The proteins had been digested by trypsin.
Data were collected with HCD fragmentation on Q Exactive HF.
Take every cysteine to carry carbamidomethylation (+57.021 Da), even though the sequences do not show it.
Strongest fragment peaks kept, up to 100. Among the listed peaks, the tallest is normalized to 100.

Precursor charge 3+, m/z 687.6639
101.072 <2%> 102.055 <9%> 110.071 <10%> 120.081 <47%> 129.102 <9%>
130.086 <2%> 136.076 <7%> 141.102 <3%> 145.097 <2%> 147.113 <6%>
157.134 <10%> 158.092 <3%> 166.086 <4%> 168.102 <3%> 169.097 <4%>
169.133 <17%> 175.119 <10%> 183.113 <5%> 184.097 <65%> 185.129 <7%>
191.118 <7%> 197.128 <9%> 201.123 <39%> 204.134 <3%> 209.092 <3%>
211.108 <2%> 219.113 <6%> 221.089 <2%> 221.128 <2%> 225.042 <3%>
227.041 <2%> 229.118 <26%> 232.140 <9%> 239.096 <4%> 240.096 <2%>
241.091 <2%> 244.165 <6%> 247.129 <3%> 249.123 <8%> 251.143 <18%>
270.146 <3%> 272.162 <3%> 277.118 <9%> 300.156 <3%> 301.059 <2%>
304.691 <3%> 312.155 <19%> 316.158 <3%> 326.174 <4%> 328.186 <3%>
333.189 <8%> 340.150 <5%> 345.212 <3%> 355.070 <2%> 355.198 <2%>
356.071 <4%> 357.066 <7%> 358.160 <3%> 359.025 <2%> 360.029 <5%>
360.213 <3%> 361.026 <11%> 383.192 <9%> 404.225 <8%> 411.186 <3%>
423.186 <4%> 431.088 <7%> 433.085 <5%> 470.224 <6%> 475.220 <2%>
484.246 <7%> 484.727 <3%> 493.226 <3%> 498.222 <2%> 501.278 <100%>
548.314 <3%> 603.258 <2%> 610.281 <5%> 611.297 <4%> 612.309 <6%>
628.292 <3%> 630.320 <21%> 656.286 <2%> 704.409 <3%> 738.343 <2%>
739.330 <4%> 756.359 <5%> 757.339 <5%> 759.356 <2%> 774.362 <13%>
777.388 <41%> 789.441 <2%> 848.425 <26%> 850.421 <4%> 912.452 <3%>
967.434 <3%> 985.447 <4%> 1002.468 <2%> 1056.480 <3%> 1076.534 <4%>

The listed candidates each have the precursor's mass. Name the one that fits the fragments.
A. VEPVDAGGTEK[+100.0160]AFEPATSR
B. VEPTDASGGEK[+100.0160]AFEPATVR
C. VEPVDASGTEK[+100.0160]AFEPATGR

C
How many b and y ions match? 4 for A, 5 for B and 14 for C.

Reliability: 99%
Peak labels:
  102.055 imm E
  120.081 imm F
  141.102 PA-CO internal
  158.092 y1-NH3
  169.097 PA internal
  169.133 PV-CO internal
  175.119 y1
  191.118 AF-CO internal
  197.128 PV internal
  201.123 a2
  211.108 b2-H2O
  219.113 AF internal
  229.118 b2
  232.140 y2
  249.123 FE-CO internal
  251.143 y5^2+
  270.146 PAT internal
  272.162 K[+100.0160]A-CO internal
  277.118 FE internal
  300.156 K[+100.0160]A internal
  312.155 PVD internal
  316.158 y3-NH3
  326.174 b3
  333.189 y3
  340.150 EK[+100.0160]-H2O internal
  358.160 EK[+100.0160] internal
  383.192 PVDA internal
  404.225 y4
  470.224 PVDAS internal
  484.246 y5-NH3
  501.278 y5
  611.297 b6
  612.309 y6-H2O
  630.320 y6
  777.388 y7
  848.425 y8
  967.434 b10-H2O
  985.447 b10
  1076.534 y9